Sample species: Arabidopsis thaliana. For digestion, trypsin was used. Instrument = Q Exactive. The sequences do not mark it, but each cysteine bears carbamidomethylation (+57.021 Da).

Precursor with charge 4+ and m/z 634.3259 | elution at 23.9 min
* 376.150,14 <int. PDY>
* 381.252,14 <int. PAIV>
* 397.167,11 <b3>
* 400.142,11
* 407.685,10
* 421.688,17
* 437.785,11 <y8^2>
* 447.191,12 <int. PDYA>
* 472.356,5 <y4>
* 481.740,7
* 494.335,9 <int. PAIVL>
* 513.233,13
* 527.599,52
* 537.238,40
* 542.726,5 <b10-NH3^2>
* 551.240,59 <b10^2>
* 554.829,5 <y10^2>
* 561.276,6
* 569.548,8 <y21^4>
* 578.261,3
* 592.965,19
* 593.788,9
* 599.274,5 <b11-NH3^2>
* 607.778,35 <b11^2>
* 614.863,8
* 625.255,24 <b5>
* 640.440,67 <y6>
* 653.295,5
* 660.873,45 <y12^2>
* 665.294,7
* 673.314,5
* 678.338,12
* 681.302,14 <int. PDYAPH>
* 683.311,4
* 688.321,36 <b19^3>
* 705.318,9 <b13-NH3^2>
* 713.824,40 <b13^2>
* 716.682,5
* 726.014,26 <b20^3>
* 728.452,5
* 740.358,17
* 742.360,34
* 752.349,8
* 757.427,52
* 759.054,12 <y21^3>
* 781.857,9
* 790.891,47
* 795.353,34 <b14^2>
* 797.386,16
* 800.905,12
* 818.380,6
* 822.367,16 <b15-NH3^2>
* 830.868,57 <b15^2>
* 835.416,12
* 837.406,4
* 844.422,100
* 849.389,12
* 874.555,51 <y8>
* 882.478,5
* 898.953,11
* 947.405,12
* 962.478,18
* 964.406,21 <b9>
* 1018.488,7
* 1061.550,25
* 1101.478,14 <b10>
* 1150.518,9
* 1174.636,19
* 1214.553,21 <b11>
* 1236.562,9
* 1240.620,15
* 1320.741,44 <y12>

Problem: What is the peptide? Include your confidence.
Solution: CVHNNPQGGHLPDYAPHPAIVLK (confident, 99%)